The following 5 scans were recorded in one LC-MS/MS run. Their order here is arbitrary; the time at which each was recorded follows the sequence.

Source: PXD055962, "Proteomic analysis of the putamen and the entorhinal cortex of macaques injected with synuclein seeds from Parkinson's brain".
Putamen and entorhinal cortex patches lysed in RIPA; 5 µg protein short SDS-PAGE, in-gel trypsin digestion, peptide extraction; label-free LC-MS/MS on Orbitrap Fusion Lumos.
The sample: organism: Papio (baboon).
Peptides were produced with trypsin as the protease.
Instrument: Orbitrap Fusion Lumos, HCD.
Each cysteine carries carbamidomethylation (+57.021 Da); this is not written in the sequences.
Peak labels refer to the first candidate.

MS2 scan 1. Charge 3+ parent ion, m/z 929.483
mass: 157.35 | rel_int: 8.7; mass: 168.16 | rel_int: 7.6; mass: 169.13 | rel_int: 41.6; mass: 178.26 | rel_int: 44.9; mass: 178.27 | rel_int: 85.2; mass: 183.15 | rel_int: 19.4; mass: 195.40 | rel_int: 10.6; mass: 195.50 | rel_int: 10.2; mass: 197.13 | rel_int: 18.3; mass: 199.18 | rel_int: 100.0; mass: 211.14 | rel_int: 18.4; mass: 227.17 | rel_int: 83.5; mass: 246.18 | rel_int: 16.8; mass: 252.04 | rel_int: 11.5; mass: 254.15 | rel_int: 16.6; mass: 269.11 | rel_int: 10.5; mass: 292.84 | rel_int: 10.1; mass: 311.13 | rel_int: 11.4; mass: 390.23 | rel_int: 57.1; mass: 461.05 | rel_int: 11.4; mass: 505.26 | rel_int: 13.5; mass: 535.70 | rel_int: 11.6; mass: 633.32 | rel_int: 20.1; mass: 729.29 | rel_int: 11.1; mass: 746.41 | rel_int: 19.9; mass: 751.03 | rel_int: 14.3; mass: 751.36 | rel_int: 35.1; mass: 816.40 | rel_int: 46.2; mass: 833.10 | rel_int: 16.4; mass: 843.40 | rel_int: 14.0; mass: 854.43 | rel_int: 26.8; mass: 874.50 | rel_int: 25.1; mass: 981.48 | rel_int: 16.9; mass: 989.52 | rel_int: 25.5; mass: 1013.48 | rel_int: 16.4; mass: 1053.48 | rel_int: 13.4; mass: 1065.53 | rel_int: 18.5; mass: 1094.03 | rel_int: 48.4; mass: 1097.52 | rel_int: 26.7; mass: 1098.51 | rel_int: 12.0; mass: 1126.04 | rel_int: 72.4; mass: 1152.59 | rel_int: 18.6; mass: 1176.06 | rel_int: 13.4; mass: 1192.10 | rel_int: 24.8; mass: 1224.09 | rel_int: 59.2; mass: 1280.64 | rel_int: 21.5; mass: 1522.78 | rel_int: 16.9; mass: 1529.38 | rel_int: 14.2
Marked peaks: 169.13 internal-PV-CO | 183.15 internal-LP-CO | 197.13 internal-PV | 199.18 a2 | 211.14 internal-LP | 227.17 b2 | 246.18 y2 | 254.15 internal-PVG | 390.23 y4 | 505.26 y5 | 633.32 y6 | 746.41 y7 | 816.40 y23^3 | 874.50 y8 | 981.48 y18-CH4SO^2 | 989.52 y9 | 1013.48 y18^2 | 1065.53 y20-CH4SO^2 | 1094.03 y21-CH4SO^2 | 1097.52 y20^2 | 1126.04 y21^2 | 1152.59 y10 | 1192.10 y23-CH4SO^2 | 1224.09 y23^2 | 1280.64 y11 | 1522.78 y13
Peptide call: LILPVGPAGGNQM[Oxidation]LEQYDKLQDGSVK
Confidence in the match: confident
Also possible: none found
tR = 62.0 min

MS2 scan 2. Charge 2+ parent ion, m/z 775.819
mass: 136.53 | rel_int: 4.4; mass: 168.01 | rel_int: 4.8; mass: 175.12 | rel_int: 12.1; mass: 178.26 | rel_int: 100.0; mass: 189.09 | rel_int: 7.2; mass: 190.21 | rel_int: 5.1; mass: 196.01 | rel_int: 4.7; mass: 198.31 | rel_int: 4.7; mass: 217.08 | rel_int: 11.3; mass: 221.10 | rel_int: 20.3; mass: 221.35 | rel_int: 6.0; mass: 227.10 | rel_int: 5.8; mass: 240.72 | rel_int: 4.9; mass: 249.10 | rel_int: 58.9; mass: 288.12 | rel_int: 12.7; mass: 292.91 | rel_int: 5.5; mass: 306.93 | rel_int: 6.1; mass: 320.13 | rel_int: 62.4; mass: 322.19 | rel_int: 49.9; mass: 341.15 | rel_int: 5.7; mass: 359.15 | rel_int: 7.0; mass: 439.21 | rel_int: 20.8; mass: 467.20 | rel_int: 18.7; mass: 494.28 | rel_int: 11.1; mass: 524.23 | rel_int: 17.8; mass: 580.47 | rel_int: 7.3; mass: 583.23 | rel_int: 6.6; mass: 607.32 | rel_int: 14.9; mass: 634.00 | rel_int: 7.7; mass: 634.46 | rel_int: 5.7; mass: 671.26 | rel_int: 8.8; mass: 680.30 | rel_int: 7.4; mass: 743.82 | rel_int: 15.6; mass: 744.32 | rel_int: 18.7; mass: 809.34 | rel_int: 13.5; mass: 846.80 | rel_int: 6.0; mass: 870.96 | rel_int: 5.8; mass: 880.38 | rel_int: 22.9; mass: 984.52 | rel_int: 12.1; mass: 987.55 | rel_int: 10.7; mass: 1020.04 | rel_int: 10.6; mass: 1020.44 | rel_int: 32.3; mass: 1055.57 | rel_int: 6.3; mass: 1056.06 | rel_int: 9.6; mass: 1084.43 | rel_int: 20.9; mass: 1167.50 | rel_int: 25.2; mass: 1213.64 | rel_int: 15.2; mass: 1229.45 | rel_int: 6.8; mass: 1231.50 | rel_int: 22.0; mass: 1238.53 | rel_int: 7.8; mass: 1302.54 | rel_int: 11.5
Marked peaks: 175.12 y1 | 221.10 a2 | 249.10 b2 | 320.13 b3 | 322.19 y2 | 439.21 a4 | 467.20 b4 | 524.23 b5 | 671.26 b6 | 680.30 y5 | 743.82 precursor-CH4SO^2 | 744.32 precursor-CH4SO^2 13C | 809.34 y6 | 880.38 y7 | 1020.44 y9-CH4SO | 1084.43 y9 | 1167.50 y10-CH4SO | 1229.45 b11 | 1231.50 y10 | 1238.53 y11-CH4SO | 1302.54 y11
Peptide call: [Gln->pyro-Glu]-QHAFGM[Oxidation]AENEDFR
Confidence in the match: confident
Also possible: none found
tR = 42.8 min

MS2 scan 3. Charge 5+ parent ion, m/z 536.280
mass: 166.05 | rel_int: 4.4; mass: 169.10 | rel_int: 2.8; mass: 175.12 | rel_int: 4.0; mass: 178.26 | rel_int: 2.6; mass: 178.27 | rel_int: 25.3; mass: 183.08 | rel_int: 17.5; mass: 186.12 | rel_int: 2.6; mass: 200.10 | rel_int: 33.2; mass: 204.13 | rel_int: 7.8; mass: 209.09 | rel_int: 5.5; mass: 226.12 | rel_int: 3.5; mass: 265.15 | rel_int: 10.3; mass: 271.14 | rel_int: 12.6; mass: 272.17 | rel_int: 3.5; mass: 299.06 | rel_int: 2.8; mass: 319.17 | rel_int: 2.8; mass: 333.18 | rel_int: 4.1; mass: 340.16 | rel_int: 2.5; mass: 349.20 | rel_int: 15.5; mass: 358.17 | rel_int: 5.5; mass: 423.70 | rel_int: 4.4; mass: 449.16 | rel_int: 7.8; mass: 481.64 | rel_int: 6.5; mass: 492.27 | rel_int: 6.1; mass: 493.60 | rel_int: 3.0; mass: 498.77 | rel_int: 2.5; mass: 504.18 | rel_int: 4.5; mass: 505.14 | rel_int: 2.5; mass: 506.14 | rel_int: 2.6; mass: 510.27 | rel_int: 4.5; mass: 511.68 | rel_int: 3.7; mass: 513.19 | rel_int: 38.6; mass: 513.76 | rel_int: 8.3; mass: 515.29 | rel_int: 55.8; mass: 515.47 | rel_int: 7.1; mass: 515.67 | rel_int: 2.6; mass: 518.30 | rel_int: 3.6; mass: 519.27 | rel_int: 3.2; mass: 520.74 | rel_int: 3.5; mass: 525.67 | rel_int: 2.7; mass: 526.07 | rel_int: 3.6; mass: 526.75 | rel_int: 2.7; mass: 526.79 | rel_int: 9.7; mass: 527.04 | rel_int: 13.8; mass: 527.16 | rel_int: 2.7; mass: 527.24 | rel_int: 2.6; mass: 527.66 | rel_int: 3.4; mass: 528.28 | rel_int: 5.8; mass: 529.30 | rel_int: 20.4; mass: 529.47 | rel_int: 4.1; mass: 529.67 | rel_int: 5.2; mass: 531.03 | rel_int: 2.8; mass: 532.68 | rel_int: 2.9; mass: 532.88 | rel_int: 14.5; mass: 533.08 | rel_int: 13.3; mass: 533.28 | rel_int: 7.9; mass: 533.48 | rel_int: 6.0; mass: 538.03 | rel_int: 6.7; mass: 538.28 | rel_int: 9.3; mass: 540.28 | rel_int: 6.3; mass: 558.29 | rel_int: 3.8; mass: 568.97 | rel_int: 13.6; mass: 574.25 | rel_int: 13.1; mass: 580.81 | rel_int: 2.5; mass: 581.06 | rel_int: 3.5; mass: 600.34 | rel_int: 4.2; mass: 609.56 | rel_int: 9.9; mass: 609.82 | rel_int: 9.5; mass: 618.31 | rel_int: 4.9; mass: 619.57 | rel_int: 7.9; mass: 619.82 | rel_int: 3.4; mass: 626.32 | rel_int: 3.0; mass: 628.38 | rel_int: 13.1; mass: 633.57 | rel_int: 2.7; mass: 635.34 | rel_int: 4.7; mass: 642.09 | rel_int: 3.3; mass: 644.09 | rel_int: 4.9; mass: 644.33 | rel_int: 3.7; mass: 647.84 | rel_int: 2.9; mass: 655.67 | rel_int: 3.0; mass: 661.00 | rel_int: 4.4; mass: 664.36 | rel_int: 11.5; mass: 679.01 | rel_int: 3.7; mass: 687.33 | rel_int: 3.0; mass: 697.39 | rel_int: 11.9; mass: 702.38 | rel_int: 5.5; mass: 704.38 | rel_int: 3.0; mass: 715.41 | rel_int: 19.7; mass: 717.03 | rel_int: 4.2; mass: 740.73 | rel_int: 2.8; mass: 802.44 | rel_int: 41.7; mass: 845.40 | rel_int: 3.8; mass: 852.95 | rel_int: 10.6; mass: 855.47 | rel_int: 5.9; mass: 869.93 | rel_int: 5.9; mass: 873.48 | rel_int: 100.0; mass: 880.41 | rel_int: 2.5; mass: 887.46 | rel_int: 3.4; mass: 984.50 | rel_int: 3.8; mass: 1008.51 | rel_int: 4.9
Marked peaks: 186.12 y2-H2O | 204.13 y2 | 226.12 b2-NH3 | 265.15 y5^2 | 333.18 y3 | 340.16 b3-H2O | 349.20 y7^2 | 358.17 b3 | 493.60 y14^3 | 529.30 y5 | 532.68 precursor-H2O^5 | 532.88 precursor-NH3^5 | 533.08 precursor-NH3^5 13C | 533.28 precursor-NH3^5 13C2 | 533.48 precursor-NH3^5 13C3 | 568.97 y16^3 | 574.25 b5 | 600.34 y6 | 618.31 b17^3 | 635.34 y18^3 | 661.00 b18^3 | 664.36 y19^3 | 687.33 b6 | 697.39 y7 | 702.38 y13-H2O^2 | 717.03 b20^3 | 845.40 b8 | 852.95 y16^2
Peptide call: NKDTDISAKPEGVREPDKPAPVEGK
Confidence in the match: confident
Also possible: none found
tR = 25.7 min

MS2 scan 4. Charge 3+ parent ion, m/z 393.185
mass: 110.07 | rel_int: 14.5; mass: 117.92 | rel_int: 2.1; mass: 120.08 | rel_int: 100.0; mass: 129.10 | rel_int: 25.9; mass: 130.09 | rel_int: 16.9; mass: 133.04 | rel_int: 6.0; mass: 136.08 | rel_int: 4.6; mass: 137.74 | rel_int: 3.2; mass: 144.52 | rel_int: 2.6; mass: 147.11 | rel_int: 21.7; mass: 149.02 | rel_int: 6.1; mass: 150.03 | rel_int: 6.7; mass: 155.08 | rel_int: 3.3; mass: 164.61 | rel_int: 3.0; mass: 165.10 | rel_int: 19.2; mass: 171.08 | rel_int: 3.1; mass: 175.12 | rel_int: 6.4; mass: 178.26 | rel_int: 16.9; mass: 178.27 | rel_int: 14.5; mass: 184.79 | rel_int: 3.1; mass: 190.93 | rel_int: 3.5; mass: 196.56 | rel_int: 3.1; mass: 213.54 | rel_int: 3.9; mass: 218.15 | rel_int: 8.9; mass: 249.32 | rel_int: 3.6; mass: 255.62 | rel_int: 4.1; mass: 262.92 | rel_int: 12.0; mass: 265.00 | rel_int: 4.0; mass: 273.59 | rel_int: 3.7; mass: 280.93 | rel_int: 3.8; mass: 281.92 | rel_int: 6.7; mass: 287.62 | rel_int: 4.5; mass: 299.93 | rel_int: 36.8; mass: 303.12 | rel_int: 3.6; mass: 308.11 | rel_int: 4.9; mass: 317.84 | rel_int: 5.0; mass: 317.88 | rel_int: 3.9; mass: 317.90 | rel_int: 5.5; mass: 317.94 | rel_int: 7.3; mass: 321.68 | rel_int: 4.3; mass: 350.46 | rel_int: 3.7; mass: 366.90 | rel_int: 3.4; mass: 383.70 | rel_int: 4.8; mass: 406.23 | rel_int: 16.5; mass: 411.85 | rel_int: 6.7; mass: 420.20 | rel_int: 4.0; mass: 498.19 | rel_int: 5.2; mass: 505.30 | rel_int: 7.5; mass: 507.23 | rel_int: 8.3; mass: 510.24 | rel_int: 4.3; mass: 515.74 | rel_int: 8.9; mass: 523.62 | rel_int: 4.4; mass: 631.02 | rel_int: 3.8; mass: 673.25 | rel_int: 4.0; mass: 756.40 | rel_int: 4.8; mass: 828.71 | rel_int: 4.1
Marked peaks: 110.07 immonium H | 120.08 immonium F | 129.10 y1-H2O | 130.09 y1-NH3 | 133.04 immonium C(cam) | 147.11 y1 | 218.15 y2 | 308.11 b2 | 321.68 y6^2 | 406.23 y4 | 505.30 y5 | 515.74 y9^2 | 673.25 b5 | 756.40 y7
Peptide call: FCNNHVSTAK
Confidence in the match: confident
Also possible: none found
tR = 15.9 min

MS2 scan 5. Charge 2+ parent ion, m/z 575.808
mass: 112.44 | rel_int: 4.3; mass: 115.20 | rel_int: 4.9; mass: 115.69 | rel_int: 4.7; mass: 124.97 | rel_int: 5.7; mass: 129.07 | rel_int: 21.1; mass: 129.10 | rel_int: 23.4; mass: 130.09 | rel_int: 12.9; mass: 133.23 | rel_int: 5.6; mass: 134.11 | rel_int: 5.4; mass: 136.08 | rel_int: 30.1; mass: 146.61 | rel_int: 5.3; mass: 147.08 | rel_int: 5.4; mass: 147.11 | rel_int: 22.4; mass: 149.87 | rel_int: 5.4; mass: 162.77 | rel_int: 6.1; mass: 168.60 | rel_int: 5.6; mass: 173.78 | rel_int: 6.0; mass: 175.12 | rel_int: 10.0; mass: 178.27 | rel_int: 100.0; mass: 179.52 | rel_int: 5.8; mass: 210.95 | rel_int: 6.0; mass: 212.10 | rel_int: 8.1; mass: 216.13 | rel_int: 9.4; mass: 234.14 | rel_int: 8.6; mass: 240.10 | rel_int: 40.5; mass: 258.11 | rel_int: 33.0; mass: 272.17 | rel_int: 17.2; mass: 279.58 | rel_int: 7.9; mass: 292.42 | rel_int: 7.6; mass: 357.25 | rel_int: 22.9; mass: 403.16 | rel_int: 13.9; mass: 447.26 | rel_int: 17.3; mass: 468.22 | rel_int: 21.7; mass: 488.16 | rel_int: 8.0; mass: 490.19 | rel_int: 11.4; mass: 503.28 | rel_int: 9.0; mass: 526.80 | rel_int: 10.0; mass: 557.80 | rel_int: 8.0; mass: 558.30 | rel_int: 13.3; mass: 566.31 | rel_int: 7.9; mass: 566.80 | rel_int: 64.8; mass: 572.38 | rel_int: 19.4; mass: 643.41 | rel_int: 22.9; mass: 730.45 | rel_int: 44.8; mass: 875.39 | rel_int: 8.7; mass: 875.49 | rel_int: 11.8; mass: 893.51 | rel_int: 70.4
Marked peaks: 129.10 y1-H2O | 130.09 y1-NH3 | 136.08 immonium Y | 147.11 y1 | 216.13 internal-SK | 240.10 b2-H2O | 258.11 b2 | 357.25 y3 | 403.16 b3-H2O | 447.26 y8^2 | 490.19 b4-H2O | 566.80 precursor-H2O^2 | 572.38 y5 | 643.41 y6 | 730.45 y7 | 893.51 y8
Peptide call: EQYSASKPLK
Confidence in the match: confident
Also possible: none found
tR = 19.1 min